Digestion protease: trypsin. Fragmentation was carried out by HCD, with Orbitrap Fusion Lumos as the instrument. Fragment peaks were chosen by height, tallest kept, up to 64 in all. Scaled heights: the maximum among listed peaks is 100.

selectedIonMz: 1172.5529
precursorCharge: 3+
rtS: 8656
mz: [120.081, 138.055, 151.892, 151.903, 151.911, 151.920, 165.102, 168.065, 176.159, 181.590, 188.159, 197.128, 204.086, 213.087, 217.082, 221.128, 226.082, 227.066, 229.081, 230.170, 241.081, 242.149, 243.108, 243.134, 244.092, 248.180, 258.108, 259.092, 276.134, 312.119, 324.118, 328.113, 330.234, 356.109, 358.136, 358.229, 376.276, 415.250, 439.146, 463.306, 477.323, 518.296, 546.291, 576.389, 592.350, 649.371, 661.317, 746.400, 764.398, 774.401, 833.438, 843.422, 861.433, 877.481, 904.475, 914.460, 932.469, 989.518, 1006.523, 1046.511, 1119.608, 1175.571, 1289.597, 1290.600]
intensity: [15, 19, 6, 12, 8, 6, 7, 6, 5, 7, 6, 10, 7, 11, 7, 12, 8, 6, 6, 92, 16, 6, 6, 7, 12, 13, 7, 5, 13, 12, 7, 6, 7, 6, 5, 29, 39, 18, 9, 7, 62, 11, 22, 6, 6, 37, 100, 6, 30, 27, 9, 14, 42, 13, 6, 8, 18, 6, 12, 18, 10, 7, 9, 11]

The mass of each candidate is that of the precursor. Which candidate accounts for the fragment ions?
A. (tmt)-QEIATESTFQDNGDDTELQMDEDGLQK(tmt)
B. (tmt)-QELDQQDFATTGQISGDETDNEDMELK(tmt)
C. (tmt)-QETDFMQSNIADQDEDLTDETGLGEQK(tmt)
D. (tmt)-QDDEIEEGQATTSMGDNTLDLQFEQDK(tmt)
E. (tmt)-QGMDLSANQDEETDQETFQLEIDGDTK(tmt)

Choose E, (tmt)-QGMDLSANQDEETDQETFQLEIDGDTK(tmt). How many b and y ions does each candidate match? 2 for A, 2 for B, 2 for C, 2 for D and 17 for E.

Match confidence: 0.99
What each peak is:
mz,ion
120.081,Imm-F
217.082,internal-TD
230.170,cleaved tag
241.081,internal-EE-H2O
242.149,internal-QL
243.108,internal-NQ
243.134,internal-LE
244.092,internal-QD
258.108,internal-QE
259.092,internal-EE
276.134,internal-FQ
330.234,a1
358.136,internal-NQD
358.229,b1
376.276,y1
415.250,b2
477.323,y2
518.296,a3
546.291,b3
592.350,y3
649.371,y4
661.317,b4
764.398,y5
774.401,b5
833.438,a6
843.422,b6-H2O
861.433,b6
877.481,y6
904.475,a7
914.460,b7-H2O
932.469,b7
1006.523,y7
1046.511,b8
1119.608,y8
1289.597,b10
1290.600,b10 isotope